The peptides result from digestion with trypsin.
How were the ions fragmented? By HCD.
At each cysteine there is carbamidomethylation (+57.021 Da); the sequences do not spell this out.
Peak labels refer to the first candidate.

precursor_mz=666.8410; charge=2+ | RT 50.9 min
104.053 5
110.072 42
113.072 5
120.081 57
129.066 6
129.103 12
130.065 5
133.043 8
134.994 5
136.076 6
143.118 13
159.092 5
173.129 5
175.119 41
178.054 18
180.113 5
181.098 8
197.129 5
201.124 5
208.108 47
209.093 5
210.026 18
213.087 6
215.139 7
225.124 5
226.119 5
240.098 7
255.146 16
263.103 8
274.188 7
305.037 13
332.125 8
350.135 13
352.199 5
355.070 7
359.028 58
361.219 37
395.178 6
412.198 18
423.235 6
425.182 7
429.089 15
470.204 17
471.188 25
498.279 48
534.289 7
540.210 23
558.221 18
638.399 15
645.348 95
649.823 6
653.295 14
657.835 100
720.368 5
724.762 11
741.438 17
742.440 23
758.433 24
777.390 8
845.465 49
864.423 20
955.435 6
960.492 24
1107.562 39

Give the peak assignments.
175.119: y1 +R
274.188: y2 +V
361.219: y3 +S
498.279: y4 +H
645.348: y5 +F
758.433: y6 +I
845.465: y7 +S
423.235: y7^2
960.492: y8 +D
1107.562: y9 +F
226.119: b2 +QP
208.108: b2-18
209.093: b2-17
470.204: b4-18
471.188: b4-17
558.221: b5-17
955.435: b8-17
657.835: parent-18^2
173.129: internal SI-28
201.124: internal SI
263.103: internal FD
332.125: internal FDS-18
350.135: internal FDS
110.072: immonium H
120.081: immonium F

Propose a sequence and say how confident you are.
QPFDSIFHSVR
Probability: 0.99
Alternative assignments: none in contention

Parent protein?
E3 ubiquitin-protein ligase Topors (TOPORS, Q9NS56), residues 143 to 153.